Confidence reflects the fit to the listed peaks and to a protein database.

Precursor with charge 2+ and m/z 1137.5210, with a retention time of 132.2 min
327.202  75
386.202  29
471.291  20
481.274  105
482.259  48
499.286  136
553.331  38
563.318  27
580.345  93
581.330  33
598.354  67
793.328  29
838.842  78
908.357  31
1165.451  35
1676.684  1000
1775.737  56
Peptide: ATVNLVPGDEIAADDEGESESR (fairly high, 90%)
Modified residues: none; Molecular formula: C92H148N26O41; Theoretical neutral mass: 2273.0295 Da; Matched intensity: 97%; Bonds covered: 6 of 21; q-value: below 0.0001; From protein: DNA topoisomerase 1 (topA, Q88KZ9); Position in protein: 636-657; Organism: Pseudomonas putida; Order taken from the database: A1-N4, P7-I11, A12-D14, E16-R22
Annotation:
327.202  75 "internal VNL"
386.202  29 "b4"
471.291  20 "a5"
481.274  105 "b5-H2O"
482.259  48 "b5-NH3"
499.286  136 "b5"
553.331  38 "none"
563.318  27 "none"
580.345  93 "b6-H2O"
581.330  33 "b6-NH3"
598.354  67 "b6"
793.328  29 "y7"
838.842  78 "y16^2"
908.357  31 "y8"
1165.451  35 "y11"
1676.684  1000 "y16"
1775.737  56 "y17"

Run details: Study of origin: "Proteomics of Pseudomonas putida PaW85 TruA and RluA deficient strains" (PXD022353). The sample material stems from Pseudomonas putida KT2440. Experimental condition: strain: PaW85 (KT2440 isogenic); material: whole cells; genotype: truA deletion; medium: M9 glucose + casamino acids; time: mid-log phase. Proteolysis: trypsin. Acquired on LTQ Orbitrap XL.